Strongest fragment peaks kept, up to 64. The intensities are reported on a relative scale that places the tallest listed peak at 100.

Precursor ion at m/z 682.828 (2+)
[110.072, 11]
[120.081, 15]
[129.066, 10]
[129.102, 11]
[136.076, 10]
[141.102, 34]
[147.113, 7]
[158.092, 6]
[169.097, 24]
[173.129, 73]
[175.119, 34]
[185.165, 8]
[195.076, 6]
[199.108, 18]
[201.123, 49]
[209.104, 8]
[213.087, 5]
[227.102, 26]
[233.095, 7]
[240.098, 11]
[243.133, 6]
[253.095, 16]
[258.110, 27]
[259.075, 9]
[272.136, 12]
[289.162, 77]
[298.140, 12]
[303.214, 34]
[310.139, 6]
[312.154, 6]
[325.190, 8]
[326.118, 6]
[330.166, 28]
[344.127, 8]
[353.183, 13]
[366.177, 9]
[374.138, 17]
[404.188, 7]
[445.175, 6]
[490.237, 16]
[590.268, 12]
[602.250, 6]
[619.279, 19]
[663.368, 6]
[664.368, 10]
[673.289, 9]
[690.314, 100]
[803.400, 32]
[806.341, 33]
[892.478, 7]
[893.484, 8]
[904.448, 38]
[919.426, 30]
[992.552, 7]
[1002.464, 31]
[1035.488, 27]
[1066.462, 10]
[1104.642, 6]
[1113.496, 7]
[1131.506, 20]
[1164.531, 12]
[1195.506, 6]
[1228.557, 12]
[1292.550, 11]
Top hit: SLEMTIAENNSR (0.99)
Molecular formula: C54H93N17O22S
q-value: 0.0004
Precursor neutral mass: 1363.641 Da
Marked peaks: y1-NH3+ 158.092, a2+ 173.129, y1+ 175.119, b2+ 201.123, b3-H2O+ 312.154, b3+ 330.166, y4+ 490.237, y5-NH3+ 602.250, y5+ 619.279, y6-NH3+ 673.289, y6+ 690.314, y7+ 803.400, y8+ 904.448, y9+ 1035.488, y10+ 1164.531

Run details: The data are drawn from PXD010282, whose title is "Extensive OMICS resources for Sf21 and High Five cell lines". Species in the dataset: Spodoptera frugiperda and Trichoplusia ni. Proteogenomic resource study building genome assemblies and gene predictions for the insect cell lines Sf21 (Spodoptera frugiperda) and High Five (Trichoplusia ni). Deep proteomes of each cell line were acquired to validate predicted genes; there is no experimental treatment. Sample details: strain: Sf21; material: cells; extract: tryptic peptides, high pH reversed-phase prefractionated; method: MaxQuant Andromeda peak list, HCD FTMS. Digestion: trypsin. These are deconvoluted peaks, so an ion of higher charge, the precursor included, can appear at its 1+ m/z.